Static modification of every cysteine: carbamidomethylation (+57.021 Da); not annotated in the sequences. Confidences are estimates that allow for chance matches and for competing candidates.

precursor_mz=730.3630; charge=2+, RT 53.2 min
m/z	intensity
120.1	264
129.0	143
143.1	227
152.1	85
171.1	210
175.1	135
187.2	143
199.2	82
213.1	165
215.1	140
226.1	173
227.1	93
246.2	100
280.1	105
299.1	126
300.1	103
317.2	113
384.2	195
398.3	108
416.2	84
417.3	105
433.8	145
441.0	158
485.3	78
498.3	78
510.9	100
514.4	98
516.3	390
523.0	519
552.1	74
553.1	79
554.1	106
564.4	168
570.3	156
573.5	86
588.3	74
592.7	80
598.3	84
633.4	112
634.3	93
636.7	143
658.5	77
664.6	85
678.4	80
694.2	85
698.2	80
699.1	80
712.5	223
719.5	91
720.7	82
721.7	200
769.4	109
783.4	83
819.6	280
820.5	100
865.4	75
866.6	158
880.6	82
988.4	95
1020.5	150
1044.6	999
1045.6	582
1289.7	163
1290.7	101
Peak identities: 175.1 [y1 +R], 417.3 [y3 +IE], 633.4 [y5 +TD], 819.6 [y6 +W], 1044.6 [y8 +PQ], 523.0 [y8 2+], 573.5 [y9 2+ +T], 1289.7 [y11 +SG], 171.1 [b2 +AV], 416.2 [b5 +SGT], 592.7 [y10-H2O 2+], 398.3 [b5-H2O], 143.1 [a2], 485.3 [a6], 721.7 [precursor-H2O 2+], 820.5 [y6 iso1], 1045.6 [y8 iso1], 1290.7 [y11 iso1]
Candidate peptides:
#1 AVSGTPQWTDIER (firm, 99%)
Modifications: none
Explained intensity: 43%
Bond coverage: 7 of 12
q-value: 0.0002
Protein's organism: Toxoplasma gondii
Observed mass: 1458.711 Da

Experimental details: Organism of origin: Toxoplasma gondii. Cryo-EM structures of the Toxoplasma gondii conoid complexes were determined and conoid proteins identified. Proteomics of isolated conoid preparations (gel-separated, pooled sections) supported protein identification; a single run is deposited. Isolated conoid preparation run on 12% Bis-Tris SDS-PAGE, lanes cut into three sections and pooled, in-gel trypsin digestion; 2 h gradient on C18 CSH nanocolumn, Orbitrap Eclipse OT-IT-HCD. Proteolysis: trypsin. Acquired on Orbitrap Eclipse. Fragments were measured at unit resolution, so match them within 0.5 m/z.